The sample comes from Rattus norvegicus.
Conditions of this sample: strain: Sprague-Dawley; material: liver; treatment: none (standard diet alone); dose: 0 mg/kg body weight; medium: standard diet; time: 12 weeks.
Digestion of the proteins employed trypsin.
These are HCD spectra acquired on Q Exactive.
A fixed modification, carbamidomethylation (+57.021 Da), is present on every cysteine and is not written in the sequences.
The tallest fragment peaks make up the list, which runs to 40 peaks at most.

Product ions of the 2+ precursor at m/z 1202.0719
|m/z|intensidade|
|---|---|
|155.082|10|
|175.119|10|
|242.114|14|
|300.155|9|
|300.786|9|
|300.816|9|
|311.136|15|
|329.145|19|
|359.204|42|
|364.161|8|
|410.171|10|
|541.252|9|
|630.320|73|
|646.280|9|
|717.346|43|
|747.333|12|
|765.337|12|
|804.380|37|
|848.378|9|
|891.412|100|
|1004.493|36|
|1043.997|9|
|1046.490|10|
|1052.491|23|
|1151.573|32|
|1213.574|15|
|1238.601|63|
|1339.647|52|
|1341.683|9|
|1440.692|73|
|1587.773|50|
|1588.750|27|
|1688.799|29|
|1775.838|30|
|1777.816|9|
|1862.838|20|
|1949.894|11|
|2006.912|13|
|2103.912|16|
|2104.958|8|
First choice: ADLPGSSSTFTTSFISSSPSSPSR (almost certain)
Modified residues: none
Elemental formula: C102H159N27O40
Bonds covered: 18 of 23
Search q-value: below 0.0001
Source protein: Sorbin and SH3 domain-containing protein 2 (Sorbs2, O35413)
Location: 377-400
Order not fixed by the main ion series: A1-L3, P19-S21, P22-S23
Ion assignments: int PG (155.082); y1 (175.119); int PGS (242.114); b3 (300.155); int PGSS (329.145); y3 (359.204); b6 (541.252); y6 (630.320); y7 (717.346); y8 (804.380); y9 (891.412); y10 (1004.493); y21-NH3++ (1043.997); b11-H2O (1046.490); y21++ (1052.491); y11 (1151.573); y12 (1238.601); y13 (1339.647); y14 (1440.692); y15 (1587.773); y16 (1688.799); y17 (1775.838); y19 (1949.894); y20 (2006.912)